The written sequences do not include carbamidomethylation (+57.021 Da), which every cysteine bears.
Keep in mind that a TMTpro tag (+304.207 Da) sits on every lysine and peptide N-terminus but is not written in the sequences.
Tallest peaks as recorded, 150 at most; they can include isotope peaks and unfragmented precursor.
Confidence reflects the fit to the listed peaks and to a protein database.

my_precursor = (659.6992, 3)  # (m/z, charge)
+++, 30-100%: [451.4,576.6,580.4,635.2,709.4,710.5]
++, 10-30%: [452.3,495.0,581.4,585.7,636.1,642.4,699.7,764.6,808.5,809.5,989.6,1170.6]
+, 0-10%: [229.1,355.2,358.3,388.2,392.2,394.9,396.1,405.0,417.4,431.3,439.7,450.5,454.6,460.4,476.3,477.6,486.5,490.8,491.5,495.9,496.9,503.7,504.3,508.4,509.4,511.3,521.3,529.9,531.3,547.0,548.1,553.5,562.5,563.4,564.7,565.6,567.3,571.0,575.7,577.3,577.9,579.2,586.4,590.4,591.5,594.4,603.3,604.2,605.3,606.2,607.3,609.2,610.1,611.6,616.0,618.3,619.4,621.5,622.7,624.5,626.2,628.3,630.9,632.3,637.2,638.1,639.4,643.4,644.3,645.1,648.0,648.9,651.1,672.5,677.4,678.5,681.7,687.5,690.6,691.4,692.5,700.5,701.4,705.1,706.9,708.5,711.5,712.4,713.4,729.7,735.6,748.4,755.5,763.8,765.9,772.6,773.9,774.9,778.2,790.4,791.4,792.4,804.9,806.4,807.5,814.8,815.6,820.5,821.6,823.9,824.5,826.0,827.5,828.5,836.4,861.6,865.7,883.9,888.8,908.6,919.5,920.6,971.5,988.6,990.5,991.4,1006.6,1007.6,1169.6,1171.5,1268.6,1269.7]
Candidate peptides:
#1 WVSELSYVEEK (99%)
Bond coverage: 9 of 10 | Source protein: Pericentriolar material 1 protein (PCM1, Q15154) | Observed mass: 1976.076 Da | Order taken from the database: W1-V2
Annotation: y1 (451.4), y1+i (452.3), b5²⁺ (460.4), b6-H2O²⁺ (495.0), b7-H2O²⁺ (576.6), y2 (580.4), y2+i (581.4), b7²⁺ (585.7), b2 (590.4), b2+i (591.5), b8²⁺ (635.2), b3 (677.4), b9²⁺ (699.7), y3 (709.4), b4 (806.4), y4 (808.5), b5 (919.5), b6-H2O (988.6), b6 (1006.6), b7 (1169.6), b8 (1268.6)

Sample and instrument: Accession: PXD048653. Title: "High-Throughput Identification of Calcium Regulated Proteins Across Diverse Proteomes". Taxon: Homo sapiens. The sample: strain: HEK293T; material: cell lysate, soluble fraction after heating; treatment: thermal gradient 42-62 °C (PISA); fraction: 3. Cleavage enzyme: trypsin. The measurements used Orbitrap Eclipse as the mass spectrometer and CID for fragmentation. Expect fragment mass errors of up to 0.5 m/z.